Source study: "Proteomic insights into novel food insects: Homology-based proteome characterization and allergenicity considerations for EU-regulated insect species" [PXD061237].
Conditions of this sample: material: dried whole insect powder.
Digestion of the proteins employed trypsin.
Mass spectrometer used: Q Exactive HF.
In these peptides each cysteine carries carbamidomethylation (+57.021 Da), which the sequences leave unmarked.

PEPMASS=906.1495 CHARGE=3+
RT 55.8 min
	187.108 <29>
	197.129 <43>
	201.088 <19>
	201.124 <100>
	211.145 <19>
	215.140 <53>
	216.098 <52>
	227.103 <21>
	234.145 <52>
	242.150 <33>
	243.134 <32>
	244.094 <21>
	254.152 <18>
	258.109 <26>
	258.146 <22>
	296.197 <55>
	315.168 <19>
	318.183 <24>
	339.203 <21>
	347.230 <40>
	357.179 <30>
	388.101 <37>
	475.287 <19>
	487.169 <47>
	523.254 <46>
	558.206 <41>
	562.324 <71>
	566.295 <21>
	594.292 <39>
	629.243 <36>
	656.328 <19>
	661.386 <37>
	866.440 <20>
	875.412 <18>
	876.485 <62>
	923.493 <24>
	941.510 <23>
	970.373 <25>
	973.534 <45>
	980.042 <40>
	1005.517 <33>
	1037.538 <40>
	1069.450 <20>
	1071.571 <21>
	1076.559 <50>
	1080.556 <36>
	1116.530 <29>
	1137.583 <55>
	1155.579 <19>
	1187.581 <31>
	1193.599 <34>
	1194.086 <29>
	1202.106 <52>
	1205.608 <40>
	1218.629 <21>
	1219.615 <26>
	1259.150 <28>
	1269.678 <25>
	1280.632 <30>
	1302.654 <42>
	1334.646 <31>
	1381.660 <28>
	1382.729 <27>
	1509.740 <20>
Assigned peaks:
internal-VS: 187.108
internal-EA: 201.088
b2: 201.124
internal-IE-CO: 215.140
internal-SQ: 216.098
y2: 234.145
internal-QL: 242.150
internal-IE: 243.134
internal-EN: 244.094
b3-H2O: 296.197
internal-SQV: 315.168
y3: 347.230
internal-IEN: 357.179
y4: 475.287
y5: 562.324
y11-H2O 2+: 594.292
y6: 661.386
y15 2+: 866.440
y8: 876.485
y9: 1005.517
y19-H2O 2+: 1071.571
y10: 1076.559
y19 2+: 1080.556
y20 2+: 1137.583
y11-H2O: 1187.581
y21-NH3 2+: 1193.599
y21 2+: 1202.106
y11: 1205.608
b11: 1269.678
y12: 1334.646
Sequence: LSIENSDLLRQLEEAESQVSQLSK
Probability: 0.99
Alternatives: none close
Precursor error: +12.5 ppm
Cleavages seen: 16 of 23
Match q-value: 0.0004
Observed mass: 2715.427 Da